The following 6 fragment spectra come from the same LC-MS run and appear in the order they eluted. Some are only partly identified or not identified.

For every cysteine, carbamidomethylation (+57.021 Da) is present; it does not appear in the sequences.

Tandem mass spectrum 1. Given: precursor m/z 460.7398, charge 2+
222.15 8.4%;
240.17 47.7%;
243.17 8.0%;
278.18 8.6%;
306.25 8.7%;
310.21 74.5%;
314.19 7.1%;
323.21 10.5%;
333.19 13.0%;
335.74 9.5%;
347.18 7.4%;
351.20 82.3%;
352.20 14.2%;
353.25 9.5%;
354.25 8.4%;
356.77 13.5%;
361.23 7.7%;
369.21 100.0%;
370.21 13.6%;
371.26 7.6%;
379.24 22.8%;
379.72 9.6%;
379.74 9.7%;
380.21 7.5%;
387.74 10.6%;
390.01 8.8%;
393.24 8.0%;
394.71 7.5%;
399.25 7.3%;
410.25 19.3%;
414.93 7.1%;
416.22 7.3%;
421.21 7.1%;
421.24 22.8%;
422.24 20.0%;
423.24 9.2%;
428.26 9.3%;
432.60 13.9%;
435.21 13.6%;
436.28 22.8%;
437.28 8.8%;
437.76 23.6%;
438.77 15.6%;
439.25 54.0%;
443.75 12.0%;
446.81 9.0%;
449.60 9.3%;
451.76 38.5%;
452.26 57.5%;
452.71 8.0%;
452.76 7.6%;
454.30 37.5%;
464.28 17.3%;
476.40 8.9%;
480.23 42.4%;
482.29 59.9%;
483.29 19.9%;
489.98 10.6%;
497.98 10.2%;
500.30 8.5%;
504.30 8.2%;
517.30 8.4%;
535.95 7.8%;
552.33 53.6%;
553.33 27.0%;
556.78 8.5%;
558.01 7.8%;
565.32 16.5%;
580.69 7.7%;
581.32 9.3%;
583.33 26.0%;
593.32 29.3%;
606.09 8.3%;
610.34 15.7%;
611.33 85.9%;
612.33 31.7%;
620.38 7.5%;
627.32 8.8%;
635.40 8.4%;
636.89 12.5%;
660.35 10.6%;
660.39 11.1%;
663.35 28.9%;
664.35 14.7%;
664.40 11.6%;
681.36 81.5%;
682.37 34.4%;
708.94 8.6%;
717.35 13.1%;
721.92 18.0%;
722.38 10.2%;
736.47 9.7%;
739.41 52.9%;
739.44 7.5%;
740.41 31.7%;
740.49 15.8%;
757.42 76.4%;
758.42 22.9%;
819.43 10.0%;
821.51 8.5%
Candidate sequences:
#1 [-17.0265]-QKELEKY | very likely, 90%
Theoretical neutral mass: 919.4651 Da
Error: -0.1 ppm
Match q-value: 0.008
Observed mass: 919.465 Da
Interpreted peaks: [(369.21, "b3"), (611.33, "b5"), (351.20, "b3-H2O"), (681.36, "y5"), (310.21, "y2"), (482.29, "b4"), (439.25, "y3"), (552.33, "y4"), (739.41, "b6"), (240.17, "b2"), (451.76, "parent-H2O++"), (682.37, "y5 isotope"), (612.33, "b5 isotope"), (593.32, "b5-H2O"), (663.35, "y5-H2O"), (421.24, "y3-H2O"), (483.29, "b4 isotope"), (464.28, "b4-H2O"), (370.21, "b3 isotope"), (722.38, "b6-NH3"), (222.15, "b2-H2O")]

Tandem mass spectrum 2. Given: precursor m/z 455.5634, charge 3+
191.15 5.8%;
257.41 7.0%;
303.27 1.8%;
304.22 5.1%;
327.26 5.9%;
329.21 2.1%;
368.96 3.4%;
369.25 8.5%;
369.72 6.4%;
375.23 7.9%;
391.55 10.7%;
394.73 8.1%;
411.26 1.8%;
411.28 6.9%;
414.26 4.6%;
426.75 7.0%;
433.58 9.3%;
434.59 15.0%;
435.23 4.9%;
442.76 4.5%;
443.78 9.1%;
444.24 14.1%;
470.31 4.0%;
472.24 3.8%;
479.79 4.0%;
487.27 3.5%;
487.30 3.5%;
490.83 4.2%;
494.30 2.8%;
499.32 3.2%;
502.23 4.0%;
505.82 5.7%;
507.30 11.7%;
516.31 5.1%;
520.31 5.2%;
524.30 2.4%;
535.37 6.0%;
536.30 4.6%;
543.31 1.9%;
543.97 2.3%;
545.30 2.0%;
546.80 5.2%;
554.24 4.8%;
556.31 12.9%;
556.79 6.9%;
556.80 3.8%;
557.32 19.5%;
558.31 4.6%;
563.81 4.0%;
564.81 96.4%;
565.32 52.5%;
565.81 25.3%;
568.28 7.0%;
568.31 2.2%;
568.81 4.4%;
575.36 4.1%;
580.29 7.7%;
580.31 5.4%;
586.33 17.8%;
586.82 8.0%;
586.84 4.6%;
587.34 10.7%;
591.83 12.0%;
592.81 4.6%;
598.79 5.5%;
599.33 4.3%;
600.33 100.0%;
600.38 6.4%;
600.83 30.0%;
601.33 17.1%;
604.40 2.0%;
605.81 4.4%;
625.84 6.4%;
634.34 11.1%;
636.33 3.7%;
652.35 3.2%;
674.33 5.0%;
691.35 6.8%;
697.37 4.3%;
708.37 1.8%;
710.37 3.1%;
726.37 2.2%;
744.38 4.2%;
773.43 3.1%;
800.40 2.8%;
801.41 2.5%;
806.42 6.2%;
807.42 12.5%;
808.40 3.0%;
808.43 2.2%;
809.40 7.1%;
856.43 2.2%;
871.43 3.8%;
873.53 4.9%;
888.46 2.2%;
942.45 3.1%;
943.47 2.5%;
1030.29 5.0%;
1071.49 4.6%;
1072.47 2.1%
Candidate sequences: unassigned
Observed mass: 1363.668 Da

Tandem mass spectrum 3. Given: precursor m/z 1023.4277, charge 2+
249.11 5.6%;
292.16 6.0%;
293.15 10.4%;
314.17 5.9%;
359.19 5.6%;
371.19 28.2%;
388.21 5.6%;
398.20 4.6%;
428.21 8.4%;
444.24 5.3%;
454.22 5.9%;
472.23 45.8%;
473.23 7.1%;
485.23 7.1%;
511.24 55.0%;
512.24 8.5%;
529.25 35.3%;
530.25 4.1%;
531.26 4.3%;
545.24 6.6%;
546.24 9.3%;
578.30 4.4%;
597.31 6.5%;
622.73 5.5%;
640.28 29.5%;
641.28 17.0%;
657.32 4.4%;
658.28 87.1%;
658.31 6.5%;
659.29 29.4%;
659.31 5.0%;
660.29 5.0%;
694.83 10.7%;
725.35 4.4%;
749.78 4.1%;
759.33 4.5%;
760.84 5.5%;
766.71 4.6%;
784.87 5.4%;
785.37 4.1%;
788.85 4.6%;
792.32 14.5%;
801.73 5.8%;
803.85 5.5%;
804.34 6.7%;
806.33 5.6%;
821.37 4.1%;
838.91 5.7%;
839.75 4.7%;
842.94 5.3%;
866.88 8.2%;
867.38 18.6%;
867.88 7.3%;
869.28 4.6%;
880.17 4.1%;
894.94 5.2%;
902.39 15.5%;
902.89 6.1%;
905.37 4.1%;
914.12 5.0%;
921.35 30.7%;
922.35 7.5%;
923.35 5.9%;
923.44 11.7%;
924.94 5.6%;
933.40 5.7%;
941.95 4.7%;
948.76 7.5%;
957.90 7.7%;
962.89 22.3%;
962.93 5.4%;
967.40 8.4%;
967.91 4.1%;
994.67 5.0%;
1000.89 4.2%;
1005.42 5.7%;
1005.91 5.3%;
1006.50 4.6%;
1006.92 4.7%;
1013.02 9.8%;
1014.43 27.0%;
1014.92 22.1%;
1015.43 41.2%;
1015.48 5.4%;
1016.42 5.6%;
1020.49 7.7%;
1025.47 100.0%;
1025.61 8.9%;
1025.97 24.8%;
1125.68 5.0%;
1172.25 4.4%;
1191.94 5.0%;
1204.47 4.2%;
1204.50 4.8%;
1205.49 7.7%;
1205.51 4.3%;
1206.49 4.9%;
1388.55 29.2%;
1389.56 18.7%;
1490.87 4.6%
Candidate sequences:
#1 [+42.0106]-AEAGTGEPSPSVEGEHGTEY | near certain, 99%
Theoretical neutral mass: 2044.8498 Da
Error: -4.4 ppm
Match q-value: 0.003
Protein: U5 small nuclear ribonucleoprotein TSSC4 (TSSC4, Q9Y5U2)
Protein positions: 2-21
Observed mass: 2044.841 Da
Interpreted peaks: [(658.28, "b7"), (511.24, "b6-H2O"), (472.23, "b5"), (529.25, "b6"), (921.35, "y8"), (640.28, "b7-H2O"), (1388.55, "y13"), (371.19, "b4"), (1014.43, "parent-H2O++"), (1389.56, "y13 isotope"), (902.39, "y18++"), (792.32, "y7"), (694.83, "y13++"), (293.15, "y2-H2O"), (512.24, "b6-H2O isotope"), (967.40, "y19++"), (866.88, "y17++"), (1020.49, "y9"), (922.35, "y8 isotope"), (473.23, "b5 isotope"), (314.17, "b3"), (454.22, "b5-H2O"), (444.24, "a5"), (1204.50, "y11"), (759.33, "y14++"), (530.25, "b6 isotope")]

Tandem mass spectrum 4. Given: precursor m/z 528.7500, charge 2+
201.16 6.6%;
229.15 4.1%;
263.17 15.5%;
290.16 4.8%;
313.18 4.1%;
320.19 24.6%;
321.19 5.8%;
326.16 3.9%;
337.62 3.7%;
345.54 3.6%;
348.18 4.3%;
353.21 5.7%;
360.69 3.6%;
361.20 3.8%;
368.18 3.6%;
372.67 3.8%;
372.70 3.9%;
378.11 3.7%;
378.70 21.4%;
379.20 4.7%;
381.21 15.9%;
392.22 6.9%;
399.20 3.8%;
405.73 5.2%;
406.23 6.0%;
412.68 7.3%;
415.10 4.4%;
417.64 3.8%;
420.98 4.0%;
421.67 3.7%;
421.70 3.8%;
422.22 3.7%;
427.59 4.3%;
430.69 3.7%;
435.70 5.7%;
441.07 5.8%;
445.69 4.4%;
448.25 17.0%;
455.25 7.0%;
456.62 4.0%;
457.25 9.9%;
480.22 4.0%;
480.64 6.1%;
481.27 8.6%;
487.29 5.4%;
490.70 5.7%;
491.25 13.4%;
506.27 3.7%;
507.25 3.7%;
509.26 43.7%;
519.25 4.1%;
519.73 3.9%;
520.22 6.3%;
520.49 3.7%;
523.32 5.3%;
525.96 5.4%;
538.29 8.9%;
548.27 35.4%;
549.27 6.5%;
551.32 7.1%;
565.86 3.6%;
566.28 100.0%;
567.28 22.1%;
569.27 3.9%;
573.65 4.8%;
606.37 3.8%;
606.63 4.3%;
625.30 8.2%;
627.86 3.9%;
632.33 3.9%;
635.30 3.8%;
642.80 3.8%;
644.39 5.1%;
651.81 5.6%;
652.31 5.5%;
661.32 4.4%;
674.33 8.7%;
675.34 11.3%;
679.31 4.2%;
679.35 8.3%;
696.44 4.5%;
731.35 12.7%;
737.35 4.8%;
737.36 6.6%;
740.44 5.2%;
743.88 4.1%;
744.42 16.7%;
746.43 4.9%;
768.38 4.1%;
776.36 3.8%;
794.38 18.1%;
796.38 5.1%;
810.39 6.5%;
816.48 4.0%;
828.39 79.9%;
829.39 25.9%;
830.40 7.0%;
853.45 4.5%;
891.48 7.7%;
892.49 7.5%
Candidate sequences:
#1 DLPGPEGAGPF | near certain, 98%
Theoretical neutral mass: 1055.4924 Da
Error: -6.6 ppm
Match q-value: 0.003
Protein: Microtubule-associated protein 1A (MAP1A, P78559)
Protein positions: 774-784
Observed mass: 1055.485 Da
Interpreted peaks: [(828.39, "y9"), (829.39, "y9 isotope"), (320.19, "y3"), (794.38, "b9"), (448.25, "y5"), (263.17, "y2"), (731.35, "y8"), (674.33, "y7"), (891.48, "b10"), (201.16, "a2"), (737.36, "b8"), (810.39, "y9-H2O"), (229.15, "b2"), (480.22, "b5"), (326.16, "b3"), (776.36, "b9-H2O")]

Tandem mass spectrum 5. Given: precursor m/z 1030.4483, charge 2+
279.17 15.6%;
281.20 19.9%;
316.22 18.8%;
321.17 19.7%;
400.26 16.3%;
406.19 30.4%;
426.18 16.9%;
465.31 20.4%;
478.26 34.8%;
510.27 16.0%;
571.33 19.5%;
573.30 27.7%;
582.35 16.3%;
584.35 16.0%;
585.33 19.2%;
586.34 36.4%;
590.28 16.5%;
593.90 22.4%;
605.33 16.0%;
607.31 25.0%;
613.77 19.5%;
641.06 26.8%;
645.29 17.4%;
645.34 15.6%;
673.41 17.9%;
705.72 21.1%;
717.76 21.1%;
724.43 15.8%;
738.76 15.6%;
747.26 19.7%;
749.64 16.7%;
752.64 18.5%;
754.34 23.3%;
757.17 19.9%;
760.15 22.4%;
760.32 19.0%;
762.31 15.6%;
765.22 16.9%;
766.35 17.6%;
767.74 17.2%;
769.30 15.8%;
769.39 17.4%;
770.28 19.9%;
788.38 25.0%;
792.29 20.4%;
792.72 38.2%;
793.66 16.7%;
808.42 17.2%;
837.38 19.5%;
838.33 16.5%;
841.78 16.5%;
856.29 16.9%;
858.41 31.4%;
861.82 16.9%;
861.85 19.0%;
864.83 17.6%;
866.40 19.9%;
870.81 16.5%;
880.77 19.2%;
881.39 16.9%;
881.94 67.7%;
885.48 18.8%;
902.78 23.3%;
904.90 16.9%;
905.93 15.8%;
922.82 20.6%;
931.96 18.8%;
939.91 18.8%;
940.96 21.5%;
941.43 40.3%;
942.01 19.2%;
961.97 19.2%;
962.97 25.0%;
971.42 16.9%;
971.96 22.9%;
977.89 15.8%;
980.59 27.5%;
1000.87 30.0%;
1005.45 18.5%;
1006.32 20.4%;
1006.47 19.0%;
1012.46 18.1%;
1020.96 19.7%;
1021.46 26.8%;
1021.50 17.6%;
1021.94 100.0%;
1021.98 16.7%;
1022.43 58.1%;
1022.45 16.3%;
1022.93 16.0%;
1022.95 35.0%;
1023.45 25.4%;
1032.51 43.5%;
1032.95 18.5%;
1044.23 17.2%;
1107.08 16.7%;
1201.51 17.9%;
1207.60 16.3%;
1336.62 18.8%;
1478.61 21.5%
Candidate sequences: unassigned
Observed mass: 2058.882 Da

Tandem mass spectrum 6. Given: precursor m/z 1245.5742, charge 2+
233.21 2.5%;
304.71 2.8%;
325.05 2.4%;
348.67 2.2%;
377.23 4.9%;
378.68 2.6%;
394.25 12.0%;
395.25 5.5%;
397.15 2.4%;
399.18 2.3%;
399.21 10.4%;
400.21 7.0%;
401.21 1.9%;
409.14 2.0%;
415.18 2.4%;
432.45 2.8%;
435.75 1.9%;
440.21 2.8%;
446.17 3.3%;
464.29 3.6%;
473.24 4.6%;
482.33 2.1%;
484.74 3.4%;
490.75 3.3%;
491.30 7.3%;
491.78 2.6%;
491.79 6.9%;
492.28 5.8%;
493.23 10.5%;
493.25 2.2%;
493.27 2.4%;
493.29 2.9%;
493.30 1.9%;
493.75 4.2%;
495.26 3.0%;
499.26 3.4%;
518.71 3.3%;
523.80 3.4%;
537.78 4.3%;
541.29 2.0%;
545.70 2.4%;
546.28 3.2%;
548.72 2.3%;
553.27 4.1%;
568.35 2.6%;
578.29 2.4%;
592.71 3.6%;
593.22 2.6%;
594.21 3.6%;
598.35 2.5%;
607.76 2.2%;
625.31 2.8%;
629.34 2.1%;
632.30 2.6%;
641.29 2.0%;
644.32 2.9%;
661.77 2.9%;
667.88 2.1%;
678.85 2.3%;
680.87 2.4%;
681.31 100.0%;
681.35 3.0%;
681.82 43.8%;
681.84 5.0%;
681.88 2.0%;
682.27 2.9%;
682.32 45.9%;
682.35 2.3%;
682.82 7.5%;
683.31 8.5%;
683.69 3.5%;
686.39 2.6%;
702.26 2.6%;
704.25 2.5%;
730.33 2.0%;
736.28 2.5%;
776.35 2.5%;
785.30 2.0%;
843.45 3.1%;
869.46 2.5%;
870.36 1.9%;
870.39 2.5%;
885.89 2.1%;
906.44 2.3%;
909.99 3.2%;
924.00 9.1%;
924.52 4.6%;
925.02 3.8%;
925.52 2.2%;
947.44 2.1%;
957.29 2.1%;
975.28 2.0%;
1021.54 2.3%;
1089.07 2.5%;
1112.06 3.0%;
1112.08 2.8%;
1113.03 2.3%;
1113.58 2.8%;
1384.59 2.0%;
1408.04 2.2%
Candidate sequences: unknown
Observed mass: 2489.134 Da

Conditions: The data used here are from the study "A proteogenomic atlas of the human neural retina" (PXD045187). Organism(s): Homo sapiens. Experimental condition: material: neural retina; clinical group: healthy (no visual impairment). Proteolysis: chymotrypsin. Tandem mass spectra were obtained on timsTOF Pro 2. Fragment masses are of low resolution, good to about 0.5 m/z.